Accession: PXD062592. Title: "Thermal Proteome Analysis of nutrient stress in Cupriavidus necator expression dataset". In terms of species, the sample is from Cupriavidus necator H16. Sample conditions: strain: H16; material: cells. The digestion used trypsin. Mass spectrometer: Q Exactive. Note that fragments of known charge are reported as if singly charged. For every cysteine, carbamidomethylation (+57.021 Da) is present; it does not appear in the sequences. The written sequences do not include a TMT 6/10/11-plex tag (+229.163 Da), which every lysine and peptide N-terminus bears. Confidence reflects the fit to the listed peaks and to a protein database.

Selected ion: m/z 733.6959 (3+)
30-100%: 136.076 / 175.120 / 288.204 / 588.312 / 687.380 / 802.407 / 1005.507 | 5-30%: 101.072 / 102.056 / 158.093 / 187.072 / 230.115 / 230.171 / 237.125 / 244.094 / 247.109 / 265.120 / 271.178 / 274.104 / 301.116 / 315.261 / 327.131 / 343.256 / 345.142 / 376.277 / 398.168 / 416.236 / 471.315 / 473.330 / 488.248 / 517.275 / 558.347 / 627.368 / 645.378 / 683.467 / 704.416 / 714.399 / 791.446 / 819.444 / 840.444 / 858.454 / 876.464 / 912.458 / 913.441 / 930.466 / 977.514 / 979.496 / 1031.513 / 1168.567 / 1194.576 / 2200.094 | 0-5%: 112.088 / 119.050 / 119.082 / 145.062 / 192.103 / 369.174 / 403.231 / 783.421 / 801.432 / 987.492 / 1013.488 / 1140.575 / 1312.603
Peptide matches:
1. LQSSSSGEYTQDVANDIR: 99%
Mods: only the fixed ones; Elemental formula: C88[13C]4H148N25[15N]O36; Precursor error: +0.2 ppm; Matched intensity: 89%; Cleavages seen: 16 of 17; Neutral mass: 2198.066 Da
Fragment matches: immonium Q (101.07), immonium E (102.06), immonium R-NH3 (112.09), immonium Y (136.08), internal SG (145.06), y1-NH3 (158.09), y1 (175.12), internal GE (187.07), internal TQ (230.12), cleaved tag (230.17), internal YT-CO (237.13), internal QD (244.09), internal YT-H2O (247.11), internal YT (265.12), y2-NH3 (271.18), internal SGE (274.10), y2 (288.20), internal AND (301.12), a1 (315.26), internal TQD-H2O (327.13), b1 (343.26), internal TQD (345.14), y3 (403.23), b2 (471.32), y4 (517.28), b3 (558.35), y5 (588.31), b4-H2O (627.37), b4 (645.38), y6 (687.38), b5-H2O (714.40), a6 (791.45), b6-H2O (801.43), y7 (802.41), b6 (819.44), b7-H2O (858.45), b7 (876.46), y8-H2O (912.46), y8-NH3 (913.44), y8 (930.47), a8 (977.51), b8-H2O (987.49), b8 (1005.51), y9 (1031.51), a9 (1140.58), b9 (1168.57), y10 (1194.58)